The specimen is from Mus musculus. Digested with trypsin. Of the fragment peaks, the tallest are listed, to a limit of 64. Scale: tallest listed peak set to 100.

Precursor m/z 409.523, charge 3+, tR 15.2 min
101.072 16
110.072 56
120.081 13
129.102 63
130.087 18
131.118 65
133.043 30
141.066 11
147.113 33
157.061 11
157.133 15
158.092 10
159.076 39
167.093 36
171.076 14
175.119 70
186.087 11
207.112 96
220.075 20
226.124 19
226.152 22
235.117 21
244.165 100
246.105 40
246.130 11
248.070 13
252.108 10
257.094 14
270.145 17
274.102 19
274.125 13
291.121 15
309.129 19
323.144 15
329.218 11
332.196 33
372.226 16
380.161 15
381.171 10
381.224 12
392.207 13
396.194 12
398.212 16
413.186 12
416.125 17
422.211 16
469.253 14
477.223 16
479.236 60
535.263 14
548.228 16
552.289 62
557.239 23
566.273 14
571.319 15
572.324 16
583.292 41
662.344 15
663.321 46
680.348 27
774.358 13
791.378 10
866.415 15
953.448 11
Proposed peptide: LC(+57.02)SE(+57.02)QGNHPK
Match confidence: 0.90
Mods: carbamidomethylation on C2 and carbamidomethylation on E4 | Share of listed intensity explained: 38% | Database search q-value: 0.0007 | Protein: Myosin-11 (Myh11, O08638) | Position in protein: 553-562 | Precursor neutral mass: 1225.547 Da
Peaks accounted for:
m/z 101.072: immonium Q
m/z 110.072: immonium H
m/z 129.102: y1-18
m/z 130.087: y1-17
m/z 133.043: immonium C(cam)
m/z 147.113: y1
m/z 244.165: y2
m/z 246.130: a2
m/z 274.125: b2
m/z 309.129: int. GNH
m/z 381.224: y3
m/z 477.223: y8(2+)
m/z 535.263: y5-17
m/z 548.228: y9-18(2+)
m/z 552.289: y5
m/z 557.239: y9(2+)
m/z 663.321: y6-17
m/z 680.348: y6
m/z 866.415: y7
m/z 953.448: y8